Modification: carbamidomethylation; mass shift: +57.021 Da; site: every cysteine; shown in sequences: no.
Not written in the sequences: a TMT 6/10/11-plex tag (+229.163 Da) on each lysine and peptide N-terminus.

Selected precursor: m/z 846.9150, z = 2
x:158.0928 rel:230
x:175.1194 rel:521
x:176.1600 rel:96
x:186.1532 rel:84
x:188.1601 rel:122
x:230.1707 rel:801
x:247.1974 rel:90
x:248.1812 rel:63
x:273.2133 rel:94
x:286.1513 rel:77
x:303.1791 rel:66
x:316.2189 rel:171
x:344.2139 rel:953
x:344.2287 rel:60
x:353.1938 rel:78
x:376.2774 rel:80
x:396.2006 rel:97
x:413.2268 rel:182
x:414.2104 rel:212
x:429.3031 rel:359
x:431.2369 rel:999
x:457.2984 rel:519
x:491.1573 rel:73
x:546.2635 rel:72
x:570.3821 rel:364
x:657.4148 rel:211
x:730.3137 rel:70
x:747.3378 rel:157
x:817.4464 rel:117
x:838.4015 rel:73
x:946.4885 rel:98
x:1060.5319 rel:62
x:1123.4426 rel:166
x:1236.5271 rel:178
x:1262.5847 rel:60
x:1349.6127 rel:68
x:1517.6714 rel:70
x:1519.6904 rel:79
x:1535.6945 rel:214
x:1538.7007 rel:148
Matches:
#1 NLLSCENSDQGAR - 0.99
PTMs: only the fixed ones | Chemical formula: C64[13C]4H114N21[15N]O26S | Intensity explained: 83% | Backbone bonds with an ion: 11 of 12 | Source protein: Glutamate decarboxylase 1 (Gad1, P48318) | Residues: 74-86 | Measured neutral mass: 1691.815 Da | Residues the ladder does not order: G11-A12
Ion assignments:
y1-17 158.09
y1 175.12
cleaved tag 230.17
y3-17 286.15
y3 303.18
a1 316.22
b1 344.21
y4-18 413.23
y4-17 414.21
a2 429.30
y4 431.24
b2 457.30
int SCEN 491.16
y5 546.26
b3 570.38
b4 657.41
y7-17 730.31
y7 747.34
b5 817.45
p-17^2 838.40
b6 946.49
b7 1060.53
y10 1123.44
y11 1236.53
b9 1262.58
y12 1349.61

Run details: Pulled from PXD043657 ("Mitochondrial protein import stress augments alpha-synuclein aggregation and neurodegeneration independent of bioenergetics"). Sampled organism(s): Mus musculus. The sample: material: spinal cord, Triton X-100 insoluble fraction; extract: 0.5% Triton X-100 insoluble fraction. Enzyme used for proteolysis: trypsin. These spectra were measured on Orbitrap Fusion Lumos.